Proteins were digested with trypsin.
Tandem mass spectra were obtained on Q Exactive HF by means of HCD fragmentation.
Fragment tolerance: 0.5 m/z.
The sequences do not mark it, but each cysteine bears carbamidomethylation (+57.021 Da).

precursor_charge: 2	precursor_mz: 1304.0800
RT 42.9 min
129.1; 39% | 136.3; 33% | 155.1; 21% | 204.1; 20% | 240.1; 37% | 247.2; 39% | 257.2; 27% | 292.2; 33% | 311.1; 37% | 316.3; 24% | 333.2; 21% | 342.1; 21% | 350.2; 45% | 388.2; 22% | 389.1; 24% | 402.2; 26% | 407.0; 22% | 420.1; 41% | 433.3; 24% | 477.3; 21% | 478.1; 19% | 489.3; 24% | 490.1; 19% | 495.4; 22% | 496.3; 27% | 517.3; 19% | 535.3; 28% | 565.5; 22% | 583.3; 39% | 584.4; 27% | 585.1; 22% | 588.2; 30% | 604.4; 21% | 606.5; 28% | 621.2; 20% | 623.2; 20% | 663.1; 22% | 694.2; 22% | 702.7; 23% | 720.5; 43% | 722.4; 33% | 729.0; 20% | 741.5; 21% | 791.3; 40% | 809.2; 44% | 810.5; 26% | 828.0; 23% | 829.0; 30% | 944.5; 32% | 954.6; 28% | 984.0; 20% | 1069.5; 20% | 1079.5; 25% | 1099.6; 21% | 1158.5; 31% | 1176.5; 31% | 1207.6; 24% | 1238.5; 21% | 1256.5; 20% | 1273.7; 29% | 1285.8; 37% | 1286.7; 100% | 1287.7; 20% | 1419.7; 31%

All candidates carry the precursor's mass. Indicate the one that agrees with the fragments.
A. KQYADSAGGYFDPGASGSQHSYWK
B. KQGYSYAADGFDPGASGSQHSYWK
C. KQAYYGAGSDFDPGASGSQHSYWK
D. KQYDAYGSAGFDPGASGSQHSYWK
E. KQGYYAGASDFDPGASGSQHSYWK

(D)
Matched ions (b and y): 12 for A, 12 for B, 10 for C, 14 for D and 12 for E.

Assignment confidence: high, 99%
Peaks accounted for: 333.2 = y2; 496.3 = y3; 583.3 = y4; 720.5 = y5; 1079.5 = y9; 1207.6 = y11; 1419.7 = y13; 257.2 = b2; 420.1 = b3; 535.3 = b4; 606.5 = b5; 944.5 = b19^2+; 129.1 = y1-18; 240.1 = b2-17; 402.2 = b3-18; 517.3 = b4-18; 588.2 = b5-18; 809.2 = b7-17; 741.5 = a6; 136.3 = immonium Y